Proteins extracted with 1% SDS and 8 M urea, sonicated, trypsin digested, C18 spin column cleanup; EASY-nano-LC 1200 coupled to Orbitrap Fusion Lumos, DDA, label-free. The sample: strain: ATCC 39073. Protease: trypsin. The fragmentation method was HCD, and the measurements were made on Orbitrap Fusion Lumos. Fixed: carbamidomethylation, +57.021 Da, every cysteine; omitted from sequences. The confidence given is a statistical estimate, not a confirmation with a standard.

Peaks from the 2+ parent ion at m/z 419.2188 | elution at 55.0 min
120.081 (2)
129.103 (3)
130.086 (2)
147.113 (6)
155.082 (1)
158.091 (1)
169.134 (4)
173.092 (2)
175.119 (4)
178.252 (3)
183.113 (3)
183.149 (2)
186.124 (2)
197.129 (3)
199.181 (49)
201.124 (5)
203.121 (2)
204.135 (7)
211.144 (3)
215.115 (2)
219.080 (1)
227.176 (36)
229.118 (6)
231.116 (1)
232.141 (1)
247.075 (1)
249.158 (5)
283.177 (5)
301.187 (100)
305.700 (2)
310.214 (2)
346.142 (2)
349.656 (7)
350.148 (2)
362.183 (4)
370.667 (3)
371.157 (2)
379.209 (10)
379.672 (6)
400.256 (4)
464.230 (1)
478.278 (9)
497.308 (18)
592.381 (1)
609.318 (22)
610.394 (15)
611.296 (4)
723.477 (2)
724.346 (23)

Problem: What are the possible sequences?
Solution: IDMVFGR, probability 99%

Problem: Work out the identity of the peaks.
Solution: 120.081 -> immonium F, 158.091 -> y(1)-NH3+, 175.119 -> y(1)+, 201.124 -> a(2)+, 215.115 -> y(2)-NH3+, 229.118 -> b(2)+, 232.141 -> y(2)+, 346.142 -> DMV internal, 362.183 -> y(3)-NH3+, 379.209 -> y(3)+, 478.278 -> y(4)+, 609.318 -> y(5)+, 724.346 -> y(6)+
Probably mixed in: LLLPVPGK, charge 2, m/z 418.78; its peaks: 147.113 -> y(1)+, 204.135 -> y(2)+, 227.176 -> b(2)+, 301.187 -> y(3)+, 400.256 -> y(4)+, 497.308 -> y(5)+, 610.394 -> y(6)+, 723.477 -> y(7)+